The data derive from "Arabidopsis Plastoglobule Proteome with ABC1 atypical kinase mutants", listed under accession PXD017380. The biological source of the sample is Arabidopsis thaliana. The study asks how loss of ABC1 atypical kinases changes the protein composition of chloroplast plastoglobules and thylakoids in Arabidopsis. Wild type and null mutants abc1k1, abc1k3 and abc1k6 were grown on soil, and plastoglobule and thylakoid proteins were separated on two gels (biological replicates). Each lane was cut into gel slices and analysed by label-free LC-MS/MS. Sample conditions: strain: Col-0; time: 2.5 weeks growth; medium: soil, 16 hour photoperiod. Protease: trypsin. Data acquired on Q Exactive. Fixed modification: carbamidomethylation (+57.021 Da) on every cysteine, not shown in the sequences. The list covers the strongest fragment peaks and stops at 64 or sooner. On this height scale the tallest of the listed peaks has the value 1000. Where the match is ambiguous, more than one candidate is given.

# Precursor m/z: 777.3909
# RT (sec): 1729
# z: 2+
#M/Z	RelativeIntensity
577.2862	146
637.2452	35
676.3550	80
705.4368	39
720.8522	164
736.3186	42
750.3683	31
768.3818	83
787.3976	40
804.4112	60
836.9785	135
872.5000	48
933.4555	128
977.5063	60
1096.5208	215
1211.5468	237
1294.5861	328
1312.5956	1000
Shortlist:
- LKTDYEQVSDDIK	0.99
PTMs: none | Molecular formula: C67H108N16O26 | Calculated mass: 1552.7621 Da | Bonds covered: 9 of 12 | Neutral mass: 1552.767 Da
Peak assignments: 577.2862 [y5], 676.3550 [y6], 720.8522 [y12 2+], 750.3683 [b6], 768.3818 [precursor-H2O 2+], 804.4112 [y7], 933.4555 [y8], 977.5063 [b8], 1096.5208 [y9], 1211.5468 [y10], 1294.5861 [b11], 1312.5956 [y11]